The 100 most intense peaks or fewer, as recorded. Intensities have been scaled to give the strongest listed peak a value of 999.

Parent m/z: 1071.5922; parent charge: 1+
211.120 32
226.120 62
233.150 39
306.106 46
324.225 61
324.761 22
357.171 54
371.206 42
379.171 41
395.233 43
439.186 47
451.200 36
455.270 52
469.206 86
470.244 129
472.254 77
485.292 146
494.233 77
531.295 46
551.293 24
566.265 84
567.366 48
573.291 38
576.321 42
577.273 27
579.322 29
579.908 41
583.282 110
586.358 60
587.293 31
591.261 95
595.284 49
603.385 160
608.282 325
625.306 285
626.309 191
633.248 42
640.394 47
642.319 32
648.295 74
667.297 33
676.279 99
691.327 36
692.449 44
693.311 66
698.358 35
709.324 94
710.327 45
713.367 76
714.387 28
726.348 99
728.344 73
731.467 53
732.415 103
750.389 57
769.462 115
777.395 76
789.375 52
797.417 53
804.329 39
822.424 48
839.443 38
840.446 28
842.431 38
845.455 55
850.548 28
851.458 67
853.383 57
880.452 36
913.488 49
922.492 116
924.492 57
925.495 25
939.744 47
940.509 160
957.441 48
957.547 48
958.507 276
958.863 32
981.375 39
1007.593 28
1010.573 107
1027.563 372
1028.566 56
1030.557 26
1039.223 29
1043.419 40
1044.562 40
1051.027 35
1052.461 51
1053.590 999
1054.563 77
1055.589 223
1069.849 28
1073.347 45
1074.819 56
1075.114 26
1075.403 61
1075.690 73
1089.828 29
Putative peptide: NPQERTLTL, secure, 99%
Modifications: none
Formula: C45H78N14O16
Theoretical neutral mass: 1070.5720 Da
Source protein: Heat shock protein HSP 90-beta (HSP90AB1, P08238)
Protein positions: 78-86
Protein's organism: Homo sapiens
Order not shown by the fragments: P2-Q3, T8-L9
Assignments:
y2: 233.150
b4-H2O: 451.200
b4: 469.206
y5-NH3: 586.358
y5: 603.385
b5-NH3: 608.282
b5: 625.306
b5 M+1: 626.309
a6: 698.358
b6-NH3: 709.324
b6-NH3 M+1: 710.327
b6: 726.348
y6: 732.415
b7-NH3: 822.424
b7: 839.443
b7 M+1: 840.446
b8-H2O: 922.492
y8: 957.547
parent-H2O: 1053.590
parent-NH3: 1054.563

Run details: The sample material stems from Homo sapiens. Conditions of this sample: material: pancreatic islets; clinical group: non-diabetic donor; treatment: none (untreated); extract: HLA class I-bound peptides (W6/32 immunoprecipitation). No enzymatic digestion preceded the measurement of these peptides. The spectra were recorded on timsTOF SCP.